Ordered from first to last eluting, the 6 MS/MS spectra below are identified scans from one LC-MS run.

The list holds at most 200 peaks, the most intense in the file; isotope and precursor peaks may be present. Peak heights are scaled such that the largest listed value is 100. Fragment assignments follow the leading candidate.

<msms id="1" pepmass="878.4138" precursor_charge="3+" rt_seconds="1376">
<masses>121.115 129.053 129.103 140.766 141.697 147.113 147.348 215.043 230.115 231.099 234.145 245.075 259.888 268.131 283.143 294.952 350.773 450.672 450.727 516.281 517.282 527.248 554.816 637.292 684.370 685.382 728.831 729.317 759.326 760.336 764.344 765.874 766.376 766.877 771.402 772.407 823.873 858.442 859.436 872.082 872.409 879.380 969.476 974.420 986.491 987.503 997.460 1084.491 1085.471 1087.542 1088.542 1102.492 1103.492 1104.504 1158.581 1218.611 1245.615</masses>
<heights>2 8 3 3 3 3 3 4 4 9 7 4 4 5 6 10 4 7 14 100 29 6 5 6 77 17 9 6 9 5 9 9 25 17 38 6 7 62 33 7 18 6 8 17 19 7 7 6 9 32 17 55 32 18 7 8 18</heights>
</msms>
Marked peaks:
ion	m/z
y1	147.113
y2	234.145
y5	516.281
y7	684.370
y8	771.402
y9	858.442
y10	986.491
y11	1087.542
y12	1158.581
y13	1245.615
y16++	765.874
b2	231.099
b8	974.420
b9	1102.492
b15++	823.873
y1-H2O	129.103
y10-NH3	969.476
b9-H2O	1084.491
b9-NH3	1085.471
b13-H2O++	728.831
b13-NH3++	729.317
b14-H2O++	764.344
parent-H2O+++	872.082
parent-NH3+++	872.409
int. TQ	230.115
int. PGQ	283.143
y5 13C	517.282
y16++ 13C	766.376
y16++ 13C2	766.877
y8 13C	772.407
y10 13C	987.503
y11 13C	1088.542
b9 13C	1103.492
b9 13C2	1104.504
Peptide call: TEIKEEEDQPSTSATQSSPAPGQSK at M+1
Match confidence: strong, 90%
Modified residues: none; Share of listed intensity explained: 80%

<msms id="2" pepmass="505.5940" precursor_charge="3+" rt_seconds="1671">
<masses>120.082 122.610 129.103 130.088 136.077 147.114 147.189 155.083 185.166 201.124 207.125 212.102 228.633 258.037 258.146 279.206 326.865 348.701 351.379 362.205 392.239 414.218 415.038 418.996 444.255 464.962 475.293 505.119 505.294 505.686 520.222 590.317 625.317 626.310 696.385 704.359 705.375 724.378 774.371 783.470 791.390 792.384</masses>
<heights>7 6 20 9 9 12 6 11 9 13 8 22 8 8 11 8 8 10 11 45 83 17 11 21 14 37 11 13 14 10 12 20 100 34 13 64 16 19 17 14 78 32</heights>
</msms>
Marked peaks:
ion	m/z
y1	147.114
y3	362.205
y4	475.293
y5	590.317
y6	704.359
y7	791.390
b4	414.218
b6	625.317
b7	724.378
y1-H2O	129.103
y1-NH3	130.088
y2-NH3	258.146
y7-NH3	774.371
a7	696.385
int. PG	155.083
int. LS	201.124
int. PN	212.102
Peptide call: KPGMPNVSNDLSQK
Match confidence: very strong, 99%
Modified residues: none; Share of listed intensity explained: 54%

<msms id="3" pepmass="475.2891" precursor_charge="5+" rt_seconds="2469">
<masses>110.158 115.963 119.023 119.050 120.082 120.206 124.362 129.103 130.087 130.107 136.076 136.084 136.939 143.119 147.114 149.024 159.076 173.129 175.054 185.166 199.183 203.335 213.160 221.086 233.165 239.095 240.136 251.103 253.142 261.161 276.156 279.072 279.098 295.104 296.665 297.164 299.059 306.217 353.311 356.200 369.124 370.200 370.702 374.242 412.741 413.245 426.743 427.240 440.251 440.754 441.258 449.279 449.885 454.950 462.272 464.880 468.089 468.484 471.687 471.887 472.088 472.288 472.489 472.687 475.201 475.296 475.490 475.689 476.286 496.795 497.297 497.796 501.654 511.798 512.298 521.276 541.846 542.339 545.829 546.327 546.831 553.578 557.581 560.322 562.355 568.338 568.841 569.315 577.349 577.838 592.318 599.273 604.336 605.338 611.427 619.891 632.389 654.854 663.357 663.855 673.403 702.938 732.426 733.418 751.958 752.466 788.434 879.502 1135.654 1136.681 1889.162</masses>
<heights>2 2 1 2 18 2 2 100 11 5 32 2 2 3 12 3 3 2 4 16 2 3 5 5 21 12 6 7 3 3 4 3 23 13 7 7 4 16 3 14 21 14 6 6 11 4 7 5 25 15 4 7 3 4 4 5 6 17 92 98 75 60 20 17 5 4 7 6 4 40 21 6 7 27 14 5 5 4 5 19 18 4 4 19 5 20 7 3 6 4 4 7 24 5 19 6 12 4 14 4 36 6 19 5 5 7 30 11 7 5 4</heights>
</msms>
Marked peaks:
ion	m/z
y1	147.114
y2	276.156
y5	604.336
y6	732.426
y7	879.502
y7++	440.251
y8++	496.795
y9++	546.327
y13++	751.958
y13+++	501.654
b6+++	253.142
b10++	577.349
y1-H2O	129.103
y1-NH3	130.087
b2-H2O	240.136
b5-H2O	592.318
b5-H2O++	296.665
b6-H2O++	370.200
b7-H2O++	426.743
b7-NH3++	427.240
b9-H2O++	511.798
b10-H2O	1135.654
b10-H2O++	568.338
b11-H2O++	632.389
parent-H2O^5	471.687
parent-NH3^5	471.887
int. IV-CO	185.166
int. IV	213.160
int. FI-CO	233.165
int. FI	261.161
int. LFKS	476.286
imm. F	120.082
y1-H2O 13C	130.107
b6-H2O++ 13C	370.702
y7++ 13C	440.754
y7++ 13C2	441.258
parent-NH3^5 13C	472.088
parent-NH3^5 13C2	472.288
parent-NH3^5 13C3	472.489
y8++ 13C	497.297
y8++ 13C2	497.796
b9-H2O++ 13C	512.298
y9++ 13C	546.831
b10-H2O++ 13C	568.841
y5 13C	605.338
y13++ 13C	752.466
Peptide call: EKKSHFIVALKVLFKSQIEK
Match confidence: very strong, 99%
Modified residues: none; Share of listed intensity explained: 65%

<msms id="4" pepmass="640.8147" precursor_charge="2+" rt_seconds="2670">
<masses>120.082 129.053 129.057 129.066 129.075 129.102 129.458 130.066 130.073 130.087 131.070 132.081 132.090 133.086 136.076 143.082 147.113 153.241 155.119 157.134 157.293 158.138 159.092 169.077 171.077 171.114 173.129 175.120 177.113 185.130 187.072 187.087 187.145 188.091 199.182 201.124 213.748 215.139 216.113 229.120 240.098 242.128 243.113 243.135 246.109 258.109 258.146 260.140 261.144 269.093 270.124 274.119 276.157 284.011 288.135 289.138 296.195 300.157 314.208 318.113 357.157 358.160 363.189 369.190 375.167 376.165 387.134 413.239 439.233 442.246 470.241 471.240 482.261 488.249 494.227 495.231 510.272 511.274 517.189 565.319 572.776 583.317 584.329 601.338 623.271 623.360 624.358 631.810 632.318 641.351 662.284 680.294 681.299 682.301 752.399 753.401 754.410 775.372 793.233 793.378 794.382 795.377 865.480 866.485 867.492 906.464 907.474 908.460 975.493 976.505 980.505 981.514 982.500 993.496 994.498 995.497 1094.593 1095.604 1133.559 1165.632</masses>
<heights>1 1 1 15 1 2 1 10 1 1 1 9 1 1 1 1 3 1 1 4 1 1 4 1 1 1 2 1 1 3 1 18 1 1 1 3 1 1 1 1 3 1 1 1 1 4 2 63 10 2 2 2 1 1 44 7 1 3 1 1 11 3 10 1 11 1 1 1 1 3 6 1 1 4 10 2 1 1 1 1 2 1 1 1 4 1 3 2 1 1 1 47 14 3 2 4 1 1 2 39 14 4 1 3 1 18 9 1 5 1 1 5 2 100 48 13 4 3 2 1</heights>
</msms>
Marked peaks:
ion	m/z
y1	147.113
y2	276.157
y3	363.189
y4	494.227
y5	623.271
y6	680.294
y7	793.378
y8	906.464
y9	993.496
b2	288.135
b3	375.167
b4	488.249
b5	601.338
y1-H2O	129.102
y1-NH3	130.087
y2-H2O	258.146
y6-H2O	662.284
y7-H2O	775.372
y9-H2O	975.493
b2-H2O	270.124
b3-H2O	357.157
b4-H2O	470.241
a2	260.140
parent-H2O++	631.810
int. LG	171.114
int. SL-CO	173.129
int. GE	187.072
int. SL	201.124
int. WS	274.119
int. LGE	300.157
int. SLL	314.208
int. GEM	318.113
int. LLGE	413.239
imm. W	159.092
a2 13C	261.144
b2 13C	289.138
b3-H2O 13C	358.160
b4-H2O 13C	471.240
y4 13C	495.231
y6 13C	681.299
y6 13C2	682.301
y7 13C	794.382
y8 13C	907.474
y9 13C	994.498
y9 13C2	995.497
Peptide call: TWSLLGEMSEK
Match confidence: very strong, 99%
Modified residues: none; Share of listed intensity explained: 77%

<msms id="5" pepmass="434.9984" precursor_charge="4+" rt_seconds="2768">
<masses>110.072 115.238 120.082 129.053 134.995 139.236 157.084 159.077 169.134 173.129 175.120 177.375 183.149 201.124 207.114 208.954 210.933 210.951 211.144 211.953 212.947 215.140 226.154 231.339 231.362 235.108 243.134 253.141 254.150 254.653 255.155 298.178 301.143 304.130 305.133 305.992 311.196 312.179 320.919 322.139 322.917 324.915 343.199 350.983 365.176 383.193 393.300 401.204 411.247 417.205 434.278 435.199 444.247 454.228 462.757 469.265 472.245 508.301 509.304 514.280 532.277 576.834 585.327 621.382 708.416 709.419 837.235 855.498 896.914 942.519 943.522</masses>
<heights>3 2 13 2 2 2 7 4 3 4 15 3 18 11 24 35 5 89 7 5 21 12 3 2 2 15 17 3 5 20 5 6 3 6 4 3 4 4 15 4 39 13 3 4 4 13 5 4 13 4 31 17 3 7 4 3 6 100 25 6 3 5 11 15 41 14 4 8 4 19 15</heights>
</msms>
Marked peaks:
ion	m/z
y1	175.120
y2	312.179
y3	411.247
y4	508.301
y4++	254.653
y5	621.382
y5++	311.196
y6	708.416
y8	942.519
y10++	576.834
b2	243.134
b6	585.327
y8-H2O++	462.757
a2	215.140
int. SA	159.077
int. LS-CO	173.129
int. PL-CO	183.149
int. LS	201.124
int. SF-CO	207.114
int. PL	211.144
int. SF	235.108
int. PLS	298.178
int. SFS-H2O	304.130
int. SFS	322.139
int. LSAA	343.199
int. ELSA	401.204
int. PLSFS	532.277
imm. H	110.072
imm. F	120.082
y4++ 13C	255.155
y4 13C	509.304
y6 13C	709.419
y8 13C	943.522
Peptide call: LELSAAPLSFSLPVHR
Match confidence: very strong, 99%
Modified residues: none; Share of listed intensity explained: 55%

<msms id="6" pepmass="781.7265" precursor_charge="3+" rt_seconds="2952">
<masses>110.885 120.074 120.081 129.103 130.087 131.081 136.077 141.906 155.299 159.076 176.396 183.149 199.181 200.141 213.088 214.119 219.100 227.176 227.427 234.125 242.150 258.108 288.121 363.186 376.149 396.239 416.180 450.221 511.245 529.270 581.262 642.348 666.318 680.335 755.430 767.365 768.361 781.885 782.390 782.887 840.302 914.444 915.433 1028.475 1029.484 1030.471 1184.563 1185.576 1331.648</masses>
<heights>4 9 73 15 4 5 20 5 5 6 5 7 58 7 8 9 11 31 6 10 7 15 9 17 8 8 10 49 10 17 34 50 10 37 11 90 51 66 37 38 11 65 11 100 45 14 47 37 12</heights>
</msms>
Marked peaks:
ion	m/z
y3	363.186
y4	450.221
y5	581.262
y6	680.335
y7	767.365
y8	914.444
y9	1028.475
y11	1184.563
y12	1331.648
y12++	666.318
y16++	915.433
b2	227.176
b6	642.348
b7	755.430
y1-H2O	129.103
y1-NH3	130.087
a2	199.181
int. VN	214.119
int. QI	242.150
int. QE	258.108
int. SEA	288.121
int. SEAQ	416.180
imm. F	120.081
y7 13C	768.361
y9 13C	1029.484
y11 13C	1185.576
Peptide call: LISEAQIQEFGVNFSVMSSEK
Match confidence: very strong, 99%
Modified residues: none; Share of listed intensity explained: 74%

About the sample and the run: The sample is from Homo sapiens. The protein sample was treated with trypsin for digestion. The fragmentation method was HCD.